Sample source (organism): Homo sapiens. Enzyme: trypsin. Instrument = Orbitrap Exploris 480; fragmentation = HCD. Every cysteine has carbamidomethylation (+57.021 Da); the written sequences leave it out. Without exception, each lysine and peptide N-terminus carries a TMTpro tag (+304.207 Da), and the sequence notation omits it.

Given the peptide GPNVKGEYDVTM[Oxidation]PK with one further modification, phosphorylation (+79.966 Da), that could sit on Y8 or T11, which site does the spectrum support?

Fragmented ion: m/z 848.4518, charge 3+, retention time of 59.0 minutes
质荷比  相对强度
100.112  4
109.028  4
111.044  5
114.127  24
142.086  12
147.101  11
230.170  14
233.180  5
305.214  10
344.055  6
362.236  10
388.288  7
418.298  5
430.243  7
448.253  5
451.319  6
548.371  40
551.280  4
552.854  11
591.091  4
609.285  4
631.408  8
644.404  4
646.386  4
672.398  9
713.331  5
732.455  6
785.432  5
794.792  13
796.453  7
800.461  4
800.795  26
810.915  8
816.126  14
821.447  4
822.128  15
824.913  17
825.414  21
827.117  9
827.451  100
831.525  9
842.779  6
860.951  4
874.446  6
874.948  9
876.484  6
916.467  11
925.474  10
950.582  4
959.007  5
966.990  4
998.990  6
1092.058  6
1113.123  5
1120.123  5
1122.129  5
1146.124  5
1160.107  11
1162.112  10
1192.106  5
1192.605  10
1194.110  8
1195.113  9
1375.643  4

The residue carrying it is Y8: GPNVKGEY[Phospho]DVTM[Oxidation]PK. y4 at 796.453, b9 2+ at 824.913 and b10 2+ at 874.446 will fit Y8 but will not fit T11.

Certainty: 0.99
Ions assigned: 451.32 = y1; 548.37 = y2; 796.45 = y4; 362.24 = b1; 672.40 = b4; 552.85 = b5 2+; 824.91 = b9 2+; 874.45 = b10 2+; 631.41 = y3-CH4SO; 732.46 = y4-CH4SO; 831.53 = y5-CH4SO; 1375.64 = y9-CH4SO; 644.40 = a4; 827.12 = p-CH4SO 3+; 842.78 = p-NH3 3+; 305.21 = tag ion; 825.41 = b9 2+ M+1; 874.95 = b10 2+ M+1